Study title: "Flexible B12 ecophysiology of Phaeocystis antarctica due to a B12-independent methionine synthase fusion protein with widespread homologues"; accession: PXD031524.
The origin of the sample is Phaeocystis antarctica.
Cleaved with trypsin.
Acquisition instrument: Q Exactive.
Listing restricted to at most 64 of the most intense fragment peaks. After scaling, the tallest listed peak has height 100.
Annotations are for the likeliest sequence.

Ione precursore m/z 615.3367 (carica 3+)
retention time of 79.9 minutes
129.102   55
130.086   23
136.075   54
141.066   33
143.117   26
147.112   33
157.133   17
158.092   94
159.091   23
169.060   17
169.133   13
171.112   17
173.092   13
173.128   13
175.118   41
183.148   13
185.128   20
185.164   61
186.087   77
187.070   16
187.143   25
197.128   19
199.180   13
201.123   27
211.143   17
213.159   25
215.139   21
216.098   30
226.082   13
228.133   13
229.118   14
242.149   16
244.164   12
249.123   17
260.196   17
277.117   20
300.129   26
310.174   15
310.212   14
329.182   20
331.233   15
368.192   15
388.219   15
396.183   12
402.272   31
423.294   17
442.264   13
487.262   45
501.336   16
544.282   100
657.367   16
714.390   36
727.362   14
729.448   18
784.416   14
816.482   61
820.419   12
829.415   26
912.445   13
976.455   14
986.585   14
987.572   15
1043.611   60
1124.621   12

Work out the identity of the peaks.
- y5, 544.282
- y1-NH3, 158.092
- a2, 185.164
- y4, 487.262
- y1, 175.118
- y7, 714.390
- y8, 829.415
- b2, 213.159
- int. SQL, 329.182
- y6, 657.367
- y9, 976.455
- int. GLG, 228.133
- int. SQLL, 442.264

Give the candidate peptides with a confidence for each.
IVSQLLTLM[Oxidation]DGLGPQSR
Posterior probability: 99%